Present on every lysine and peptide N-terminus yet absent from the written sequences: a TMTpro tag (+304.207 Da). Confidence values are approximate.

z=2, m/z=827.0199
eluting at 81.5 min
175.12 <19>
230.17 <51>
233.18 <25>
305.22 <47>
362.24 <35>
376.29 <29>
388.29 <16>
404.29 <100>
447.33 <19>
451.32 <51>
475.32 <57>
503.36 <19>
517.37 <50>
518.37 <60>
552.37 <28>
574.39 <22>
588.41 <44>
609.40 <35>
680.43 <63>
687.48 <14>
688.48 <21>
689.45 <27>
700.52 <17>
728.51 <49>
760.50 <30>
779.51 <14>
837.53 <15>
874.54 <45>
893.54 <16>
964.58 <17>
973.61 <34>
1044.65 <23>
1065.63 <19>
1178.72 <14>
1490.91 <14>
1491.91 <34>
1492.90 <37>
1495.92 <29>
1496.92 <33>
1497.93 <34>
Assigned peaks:
mz,ion
451.32,y1
552.37,y2
609.40,y3
680.43,y4
893.54,y6
964.58,y7
1065.63,y8
1178.72,y9
362.24,b1
475.32,b2
588.41,b3
689.45,b4
760.50,b5
874.54,b6
973.61,b7
1044.65,b8
447.33,a2
305.22,tag ion
Candidates, best first:
1. GIITANVAGTK (confidence 99%)
Modified residues: only the fixed ones | Molecular formula: C61[13C]14H131N15[15N]4O21 | Theoretical neutral mass: 1652.0118 Da | Precursor mass error: +8.1 ppm | Share of listed intensity explained: 46% | Backbone bonds with an ion: 10 of 10 | Protein match: Tubulin polyglutamylase TTLL7 (Ttll7, A4Q9F0) | Location: 39-49 | Organism: Mus musculus

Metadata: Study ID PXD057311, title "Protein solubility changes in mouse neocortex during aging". The sample was prepared from Mus musculus. The sample: run type: fraction series; material: neocortex; fraction: basic pH fraction 20. The digesting enzyme was trypsin. How were the spectra acquired? On Orbitrap Exploris 480, using HCD.